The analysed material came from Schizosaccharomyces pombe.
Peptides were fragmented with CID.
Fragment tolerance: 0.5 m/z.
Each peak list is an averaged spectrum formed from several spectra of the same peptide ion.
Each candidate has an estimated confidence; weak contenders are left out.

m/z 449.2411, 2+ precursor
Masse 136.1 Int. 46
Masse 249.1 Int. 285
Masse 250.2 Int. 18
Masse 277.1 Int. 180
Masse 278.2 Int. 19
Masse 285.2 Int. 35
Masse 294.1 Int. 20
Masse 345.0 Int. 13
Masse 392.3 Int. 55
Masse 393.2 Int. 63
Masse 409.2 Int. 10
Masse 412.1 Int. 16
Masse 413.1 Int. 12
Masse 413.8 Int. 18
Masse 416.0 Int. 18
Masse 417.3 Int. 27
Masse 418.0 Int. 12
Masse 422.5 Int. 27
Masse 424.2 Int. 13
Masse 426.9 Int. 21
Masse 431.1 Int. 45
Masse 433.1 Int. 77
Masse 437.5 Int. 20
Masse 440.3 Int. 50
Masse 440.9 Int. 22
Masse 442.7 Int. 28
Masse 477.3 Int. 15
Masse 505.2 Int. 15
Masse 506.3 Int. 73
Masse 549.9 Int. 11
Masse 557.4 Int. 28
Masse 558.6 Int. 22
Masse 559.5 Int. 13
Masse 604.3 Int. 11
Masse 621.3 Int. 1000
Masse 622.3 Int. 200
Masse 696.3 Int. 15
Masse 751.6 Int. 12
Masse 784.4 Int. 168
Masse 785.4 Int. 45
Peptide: IYDIVM[Oxidation]K
Conf.: secure, 99%
Modified residues: oxidation on M6
Monoisotopic mass: 896.4677 Da
Intensity explained: 79%
Backbone bonds with an ion: 5 of 6
Protein: Ribonucleoside-diphosphate reductase large chain (cdc22, P36602)
Location: 120-126
Taxon: Schizosaccharomyces pombe
Order not fixed by the main ion series: M6-K7
What each peak is: 136.1 Imm-Y, 249.1 a2, 277.1 b2, 294.1 y2, 392.3 b3, 393.2 y3, 440.3 prec-H2O^2, 506.3 y4, 621.3 y5, 622.3 y5 M+1, 784.4 y6, 785.4 y6 M+1